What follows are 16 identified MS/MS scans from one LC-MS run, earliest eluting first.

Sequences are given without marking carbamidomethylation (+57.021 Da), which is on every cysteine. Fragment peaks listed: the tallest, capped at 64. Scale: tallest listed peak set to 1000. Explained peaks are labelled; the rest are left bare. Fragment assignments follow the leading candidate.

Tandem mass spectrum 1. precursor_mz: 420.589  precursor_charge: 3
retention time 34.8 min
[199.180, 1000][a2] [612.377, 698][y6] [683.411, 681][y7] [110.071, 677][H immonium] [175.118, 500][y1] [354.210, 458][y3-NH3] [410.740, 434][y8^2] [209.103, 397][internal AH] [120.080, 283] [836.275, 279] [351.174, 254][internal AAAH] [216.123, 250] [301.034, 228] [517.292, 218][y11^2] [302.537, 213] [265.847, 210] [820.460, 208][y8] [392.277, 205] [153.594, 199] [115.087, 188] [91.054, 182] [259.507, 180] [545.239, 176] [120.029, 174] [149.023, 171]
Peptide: LIAAAHAAGIPVR
Match confidence: fairly confident, 90%
Precursor neutral mass: 1258.745 Da

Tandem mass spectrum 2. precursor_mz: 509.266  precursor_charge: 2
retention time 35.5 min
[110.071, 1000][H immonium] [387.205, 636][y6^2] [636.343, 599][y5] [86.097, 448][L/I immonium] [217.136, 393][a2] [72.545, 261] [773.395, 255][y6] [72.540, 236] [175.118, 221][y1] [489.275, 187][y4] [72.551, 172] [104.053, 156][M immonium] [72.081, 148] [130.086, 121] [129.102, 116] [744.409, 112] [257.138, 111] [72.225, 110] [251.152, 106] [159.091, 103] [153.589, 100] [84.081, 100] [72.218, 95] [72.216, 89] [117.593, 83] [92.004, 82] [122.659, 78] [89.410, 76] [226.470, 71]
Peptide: MLHFNSLR
Match confidence: confident, 99%
Precursor neutral mass: 1016.517 Da

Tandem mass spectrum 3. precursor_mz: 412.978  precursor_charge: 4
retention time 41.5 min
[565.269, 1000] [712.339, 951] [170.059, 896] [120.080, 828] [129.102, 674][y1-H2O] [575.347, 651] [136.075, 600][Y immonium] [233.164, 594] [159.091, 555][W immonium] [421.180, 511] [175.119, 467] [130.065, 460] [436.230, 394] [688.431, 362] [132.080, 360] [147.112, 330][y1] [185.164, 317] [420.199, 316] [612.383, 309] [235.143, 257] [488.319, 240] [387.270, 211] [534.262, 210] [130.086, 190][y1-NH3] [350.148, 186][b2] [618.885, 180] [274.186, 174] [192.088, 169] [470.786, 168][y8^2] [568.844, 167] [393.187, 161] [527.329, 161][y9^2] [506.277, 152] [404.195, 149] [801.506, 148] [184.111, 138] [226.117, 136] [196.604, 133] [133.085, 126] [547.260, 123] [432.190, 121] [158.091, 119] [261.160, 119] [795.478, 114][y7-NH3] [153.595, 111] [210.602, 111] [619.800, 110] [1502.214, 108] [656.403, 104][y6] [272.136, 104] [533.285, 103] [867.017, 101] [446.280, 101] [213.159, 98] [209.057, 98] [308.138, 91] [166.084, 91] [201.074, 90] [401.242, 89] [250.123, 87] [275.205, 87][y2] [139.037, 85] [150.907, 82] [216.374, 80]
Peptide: WYVM(ox)IQRPLGNKK
Match confidence: confident, 99%
Precursor neutral mass: 1647.883 Da

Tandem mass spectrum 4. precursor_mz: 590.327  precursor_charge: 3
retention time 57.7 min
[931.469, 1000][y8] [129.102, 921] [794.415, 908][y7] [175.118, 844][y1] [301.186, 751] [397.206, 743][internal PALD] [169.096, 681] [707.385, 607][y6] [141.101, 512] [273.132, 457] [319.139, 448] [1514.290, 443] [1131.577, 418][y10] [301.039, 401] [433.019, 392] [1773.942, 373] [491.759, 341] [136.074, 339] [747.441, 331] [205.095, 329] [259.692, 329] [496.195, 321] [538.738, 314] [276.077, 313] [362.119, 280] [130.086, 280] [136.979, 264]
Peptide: KPALDISIHSSFLANR
Match confidence: fairly confident, 90%
Precursor neutral mass: 1767.959 Da

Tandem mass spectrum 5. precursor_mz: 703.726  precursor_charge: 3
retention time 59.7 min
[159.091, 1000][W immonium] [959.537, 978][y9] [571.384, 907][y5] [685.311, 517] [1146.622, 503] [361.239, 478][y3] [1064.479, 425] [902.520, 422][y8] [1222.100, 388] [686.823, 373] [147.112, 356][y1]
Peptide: TKLGVHQSLWGTTEPLTLK
Match confidence: fairly confident, 90%
Precursor neutral mass: 2108.156 Da

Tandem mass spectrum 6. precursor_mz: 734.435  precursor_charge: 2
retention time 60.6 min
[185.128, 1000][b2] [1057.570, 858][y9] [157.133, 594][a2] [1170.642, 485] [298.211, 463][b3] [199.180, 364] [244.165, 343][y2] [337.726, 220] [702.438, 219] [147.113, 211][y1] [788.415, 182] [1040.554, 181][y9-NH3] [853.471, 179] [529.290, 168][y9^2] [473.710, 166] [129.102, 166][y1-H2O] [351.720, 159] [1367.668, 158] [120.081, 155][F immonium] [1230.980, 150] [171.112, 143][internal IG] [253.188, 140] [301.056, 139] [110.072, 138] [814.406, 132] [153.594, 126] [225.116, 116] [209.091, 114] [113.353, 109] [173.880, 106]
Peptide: AIIIGFNIRPEPK
Match confidence: fairly confident, 90%
Precursor neutral mass: 1466.855 Da

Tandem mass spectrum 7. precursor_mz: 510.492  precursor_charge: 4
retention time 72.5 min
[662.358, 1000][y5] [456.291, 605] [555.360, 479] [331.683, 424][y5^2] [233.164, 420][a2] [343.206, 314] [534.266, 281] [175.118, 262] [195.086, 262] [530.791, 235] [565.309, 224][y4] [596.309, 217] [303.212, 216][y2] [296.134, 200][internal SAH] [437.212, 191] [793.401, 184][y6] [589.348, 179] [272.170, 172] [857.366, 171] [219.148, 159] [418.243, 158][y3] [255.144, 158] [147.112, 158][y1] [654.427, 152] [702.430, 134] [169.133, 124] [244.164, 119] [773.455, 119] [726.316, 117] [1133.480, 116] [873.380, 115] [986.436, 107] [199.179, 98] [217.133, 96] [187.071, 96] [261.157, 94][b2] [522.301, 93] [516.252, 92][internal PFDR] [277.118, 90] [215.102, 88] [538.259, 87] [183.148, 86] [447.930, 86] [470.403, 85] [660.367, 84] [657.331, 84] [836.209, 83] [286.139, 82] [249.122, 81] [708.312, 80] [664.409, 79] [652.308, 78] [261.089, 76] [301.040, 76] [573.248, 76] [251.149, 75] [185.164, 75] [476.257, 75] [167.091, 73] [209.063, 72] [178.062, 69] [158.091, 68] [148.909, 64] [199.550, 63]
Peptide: LFESAHIGMMEMPFDRK
Match confidence: fairly confident, 90%
Precursor neutral mass: 2037.939 Da
Another precursor seems to contribute: HGPIALIDKDMPVVVLAPR/4 at m/z 511.04, with 175.118: y1 | 195.086: b2 | 272.170: y2 | 343.206: y3 | 456.291: y4 | 476.257: b5 | 555.360: y5 | 654.427: y6 | 702.430: b7

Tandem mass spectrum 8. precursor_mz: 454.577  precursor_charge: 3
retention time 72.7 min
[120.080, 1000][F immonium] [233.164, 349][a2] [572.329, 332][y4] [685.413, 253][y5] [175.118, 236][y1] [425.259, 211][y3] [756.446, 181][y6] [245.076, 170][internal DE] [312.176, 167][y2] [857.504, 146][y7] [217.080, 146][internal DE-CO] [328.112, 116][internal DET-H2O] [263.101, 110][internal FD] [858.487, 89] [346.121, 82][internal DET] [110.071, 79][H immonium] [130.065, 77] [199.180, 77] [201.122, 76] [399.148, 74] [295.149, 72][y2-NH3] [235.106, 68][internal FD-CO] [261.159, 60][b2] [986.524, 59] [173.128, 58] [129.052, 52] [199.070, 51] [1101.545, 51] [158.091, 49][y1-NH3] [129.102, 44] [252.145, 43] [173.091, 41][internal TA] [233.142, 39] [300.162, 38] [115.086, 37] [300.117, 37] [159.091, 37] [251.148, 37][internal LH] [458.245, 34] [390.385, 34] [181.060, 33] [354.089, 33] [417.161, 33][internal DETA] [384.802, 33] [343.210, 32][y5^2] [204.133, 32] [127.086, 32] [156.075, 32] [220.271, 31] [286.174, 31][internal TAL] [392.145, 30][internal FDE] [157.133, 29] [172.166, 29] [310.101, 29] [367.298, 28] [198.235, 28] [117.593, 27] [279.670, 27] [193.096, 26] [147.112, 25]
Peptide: LFDETALFLHR
Match confidence: confident, 99%
Precursor neutral mass: 1360.709 Da

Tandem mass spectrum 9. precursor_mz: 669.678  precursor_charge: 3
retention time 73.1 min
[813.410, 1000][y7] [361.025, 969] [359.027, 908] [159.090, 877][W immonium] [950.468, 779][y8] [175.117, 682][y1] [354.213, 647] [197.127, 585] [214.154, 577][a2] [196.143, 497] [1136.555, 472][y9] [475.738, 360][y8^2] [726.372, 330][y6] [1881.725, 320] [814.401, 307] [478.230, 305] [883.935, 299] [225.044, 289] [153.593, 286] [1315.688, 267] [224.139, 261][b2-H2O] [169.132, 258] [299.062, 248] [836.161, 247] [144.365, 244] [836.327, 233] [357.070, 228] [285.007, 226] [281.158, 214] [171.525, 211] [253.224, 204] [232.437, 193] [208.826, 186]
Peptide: QLTTSVAGLWHSVSYTTR
Match confidence: fairly confident, 90%
Precursor neutral mass: 2006.012 Da

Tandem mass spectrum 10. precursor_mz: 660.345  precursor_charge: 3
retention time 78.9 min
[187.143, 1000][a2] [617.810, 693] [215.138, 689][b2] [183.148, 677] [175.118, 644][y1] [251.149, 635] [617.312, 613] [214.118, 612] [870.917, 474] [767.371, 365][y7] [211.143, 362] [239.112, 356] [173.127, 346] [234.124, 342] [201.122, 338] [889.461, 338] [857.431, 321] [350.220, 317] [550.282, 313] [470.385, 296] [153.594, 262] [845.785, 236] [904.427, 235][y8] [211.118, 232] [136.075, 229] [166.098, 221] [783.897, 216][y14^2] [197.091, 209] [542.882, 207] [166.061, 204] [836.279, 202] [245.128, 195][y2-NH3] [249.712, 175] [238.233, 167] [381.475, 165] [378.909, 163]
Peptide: TLTPTTFSLLHATDFASR
Match confidence: fairly confident, 90%
Precursor neutral mass: 1978.013 Da

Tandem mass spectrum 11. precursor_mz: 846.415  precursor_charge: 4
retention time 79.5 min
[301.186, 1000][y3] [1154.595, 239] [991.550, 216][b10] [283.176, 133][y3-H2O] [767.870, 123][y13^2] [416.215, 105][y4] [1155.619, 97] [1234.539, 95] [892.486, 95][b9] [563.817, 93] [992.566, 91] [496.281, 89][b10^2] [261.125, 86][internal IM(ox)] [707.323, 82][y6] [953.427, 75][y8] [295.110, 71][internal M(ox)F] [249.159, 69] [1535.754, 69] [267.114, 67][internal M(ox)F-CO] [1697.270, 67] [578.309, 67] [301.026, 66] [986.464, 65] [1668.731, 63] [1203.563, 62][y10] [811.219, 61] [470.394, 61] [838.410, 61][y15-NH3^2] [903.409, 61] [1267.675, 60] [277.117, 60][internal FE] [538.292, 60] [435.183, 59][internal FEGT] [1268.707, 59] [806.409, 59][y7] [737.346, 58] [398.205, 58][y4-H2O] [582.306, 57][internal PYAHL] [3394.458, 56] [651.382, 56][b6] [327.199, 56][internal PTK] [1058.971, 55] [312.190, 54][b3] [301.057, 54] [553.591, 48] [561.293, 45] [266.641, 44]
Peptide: LPTKPNPSGVYIM(ox)FEGTPYAHLM(ox)VYQDPGK
Match confidence: fairly confident, 90%
Precursor neutral mass: 3381.631 Da

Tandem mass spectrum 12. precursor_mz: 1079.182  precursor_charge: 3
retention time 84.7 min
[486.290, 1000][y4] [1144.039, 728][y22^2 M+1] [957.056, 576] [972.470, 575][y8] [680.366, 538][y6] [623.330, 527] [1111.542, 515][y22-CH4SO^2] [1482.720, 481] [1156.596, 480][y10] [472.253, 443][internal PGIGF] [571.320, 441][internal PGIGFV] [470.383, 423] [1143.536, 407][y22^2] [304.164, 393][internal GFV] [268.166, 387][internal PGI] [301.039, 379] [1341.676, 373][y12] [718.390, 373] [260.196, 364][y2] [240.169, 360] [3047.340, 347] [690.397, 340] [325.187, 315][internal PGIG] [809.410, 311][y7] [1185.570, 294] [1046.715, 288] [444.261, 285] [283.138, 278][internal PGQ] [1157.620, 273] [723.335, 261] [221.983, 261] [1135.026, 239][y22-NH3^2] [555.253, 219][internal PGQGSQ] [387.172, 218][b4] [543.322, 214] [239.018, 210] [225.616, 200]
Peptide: MTPGIGFVFPGQGSQSVGM(ox)GQALYEGHPELK
Match confidence: fairly confident, 85%
Precursor neutral mass: 3234.524 Da

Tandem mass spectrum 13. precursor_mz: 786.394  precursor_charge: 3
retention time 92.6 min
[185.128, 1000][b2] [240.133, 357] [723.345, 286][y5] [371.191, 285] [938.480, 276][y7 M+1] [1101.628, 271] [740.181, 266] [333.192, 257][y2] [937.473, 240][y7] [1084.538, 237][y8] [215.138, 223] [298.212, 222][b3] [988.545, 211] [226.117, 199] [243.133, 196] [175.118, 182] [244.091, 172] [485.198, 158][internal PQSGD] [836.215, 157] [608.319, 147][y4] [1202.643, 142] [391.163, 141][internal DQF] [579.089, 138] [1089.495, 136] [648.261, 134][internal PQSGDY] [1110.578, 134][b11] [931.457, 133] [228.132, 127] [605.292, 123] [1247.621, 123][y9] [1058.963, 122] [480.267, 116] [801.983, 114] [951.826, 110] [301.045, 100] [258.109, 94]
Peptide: ALLAEKPQSGDYFTLDQFWK
Match confidence: fairly confident, 90%
Precursor neutral mass: 2356.160 Da

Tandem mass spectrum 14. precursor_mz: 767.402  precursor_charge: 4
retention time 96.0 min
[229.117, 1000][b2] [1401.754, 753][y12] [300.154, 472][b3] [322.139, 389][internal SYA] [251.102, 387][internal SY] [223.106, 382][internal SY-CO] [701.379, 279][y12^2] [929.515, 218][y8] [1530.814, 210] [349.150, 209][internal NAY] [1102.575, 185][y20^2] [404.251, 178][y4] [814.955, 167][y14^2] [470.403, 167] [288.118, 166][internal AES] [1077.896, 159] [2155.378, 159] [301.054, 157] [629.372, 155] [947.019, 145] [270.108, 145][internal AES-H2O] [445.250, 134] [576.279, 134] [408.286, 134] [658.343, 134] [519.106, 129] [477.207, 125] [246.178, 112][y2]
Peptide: DLAESYALGANAYVVKPVEFHQFLSAVK
Match confidence: fairly confident, 90%
Precursor neutral mass: 3065.579 Da

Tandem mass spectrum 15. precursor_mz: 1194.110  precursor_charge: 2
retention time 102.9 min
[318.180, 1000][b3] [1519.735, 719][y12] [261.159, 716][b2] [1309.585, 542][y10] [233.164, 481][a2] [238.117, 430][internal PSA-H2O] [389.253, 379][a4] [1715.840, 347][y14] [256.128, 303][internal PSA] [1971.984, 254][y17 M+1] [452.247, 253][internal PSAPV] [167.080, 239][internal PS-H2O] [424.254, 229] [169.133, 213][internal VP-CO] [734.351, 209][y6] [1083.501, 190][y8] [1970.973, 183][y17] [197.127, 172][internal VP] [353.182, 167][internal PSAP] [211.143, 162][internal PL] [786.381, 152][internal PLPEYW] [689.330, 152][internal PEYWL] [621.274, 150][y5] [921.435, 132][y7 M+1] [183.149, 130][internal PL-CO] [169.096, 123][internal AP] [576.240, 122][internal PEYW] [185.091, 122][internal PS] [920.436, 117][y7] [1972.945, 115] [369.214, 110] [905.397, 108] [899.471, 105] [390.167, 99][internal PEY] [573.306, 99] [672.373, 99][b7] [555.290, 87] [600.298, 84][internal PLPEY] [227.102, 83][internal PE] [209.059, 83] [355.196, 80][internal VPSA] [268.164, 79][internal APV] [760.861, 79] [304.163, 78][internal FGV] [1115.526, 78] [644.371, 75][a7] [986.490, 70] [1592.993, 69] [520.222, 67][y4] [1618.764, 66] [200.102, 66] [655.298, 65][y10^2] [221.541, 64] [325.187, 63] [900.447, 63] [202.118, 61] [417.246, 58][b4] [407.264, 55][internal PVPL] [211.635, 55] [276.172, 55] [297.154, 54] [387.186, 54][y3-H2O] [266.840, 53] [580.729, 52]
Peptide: LFGVPSAPVPLPEYWLTDEEK
Match confidence: confident, 99%
Precursor neutral mass: 2386.205 Da

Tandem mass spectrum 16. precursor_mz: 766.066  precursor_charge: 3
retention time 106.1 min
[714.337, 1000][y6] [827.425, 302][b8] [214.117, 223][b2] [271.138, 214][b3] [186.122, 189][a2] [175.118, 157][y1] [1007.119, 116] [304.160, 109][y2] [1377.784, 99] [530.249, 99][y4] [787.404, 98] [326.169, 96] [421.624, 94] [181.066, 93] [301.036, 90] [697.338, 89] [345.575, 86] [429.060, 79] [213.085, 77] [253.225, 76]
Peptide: NVGVWSIADAIETLLPSPEER
Match confidence: fairly confident, 90%
Precursor neutral mass: 2295.176 Da

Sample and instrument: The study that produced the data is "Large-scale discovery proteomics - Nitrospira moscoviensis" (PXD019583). The sample analysed here came from Nitrospira moscoviensis. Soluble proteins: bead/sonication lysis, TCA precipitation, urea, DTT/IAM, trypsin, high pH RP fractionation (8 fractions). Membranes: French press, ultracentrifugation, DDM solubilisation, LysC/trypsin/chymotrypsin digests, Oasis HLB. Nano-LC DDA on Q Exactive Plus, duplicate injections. Sample details: run type: fraction series; strain: M-1; genome: NZ_CP011801.1; material: cells; medium: NOB mineral salts medium with nitrite; setting: membrane bioreactor, steady state; extract: soluble protein fraction, high pH reversed-phase fractionated; fraction: high pH fraction 7. Protease: trypsin.